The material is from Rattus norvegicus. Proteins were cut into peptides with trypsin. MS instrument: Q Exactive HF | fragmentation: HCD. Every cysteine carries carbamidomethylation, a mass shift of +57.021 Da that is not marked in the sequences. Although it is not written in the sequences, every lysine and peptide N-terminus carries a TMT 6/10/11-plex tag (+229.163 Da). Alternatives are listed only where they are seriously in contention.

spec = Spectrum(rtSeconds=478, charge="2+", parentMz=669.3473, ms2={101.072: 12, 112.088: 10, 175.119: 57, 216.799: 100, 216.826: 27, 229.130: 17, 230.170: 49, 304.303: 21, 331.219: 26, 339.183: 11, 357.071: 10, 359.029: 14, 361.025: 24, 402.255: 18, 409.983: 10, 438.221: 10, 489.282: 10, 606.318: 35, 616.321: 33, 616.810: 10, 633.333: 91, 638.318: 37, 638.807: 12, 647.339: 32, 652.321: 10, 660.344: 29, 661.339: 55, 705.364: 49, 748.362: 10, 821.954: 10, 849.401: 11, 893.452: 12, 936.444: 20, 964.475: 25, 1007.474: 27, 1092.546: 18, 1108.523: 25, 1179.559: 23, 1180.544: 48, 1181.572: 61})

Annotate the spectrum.
m/z 175.12: y1 +R
m/z 633.33: y6
m/z 748.36: y7 +N(+0.98)
m/z 849.40: y8 +T
m/z 936.44: y9 +S
m/z 1007.47: y10 +A
m/z 331.22: b1 +T
m/z 402.26: b2 +A
m/z 489.28: b3 +S
m/z 705.36: b5 +TN(+0.98)
m/z 893.45: b7 +ST
m/z 964.48: b8 +A
m/z 1092.55: b9 +Q
m/z 229.13: y2-NH3
m/z 660.34: prec-H2O++
m/z 101.07: Imm-Q
m/z 112.09: Imm-R-NH3
m/z 230.17: cleaved tag

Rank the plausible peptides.
#1 TASTN(+0.98)STAQAR - 99%

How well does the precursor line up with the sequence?
Theoretical m/z 669.3466; mass error +1.1 ppm.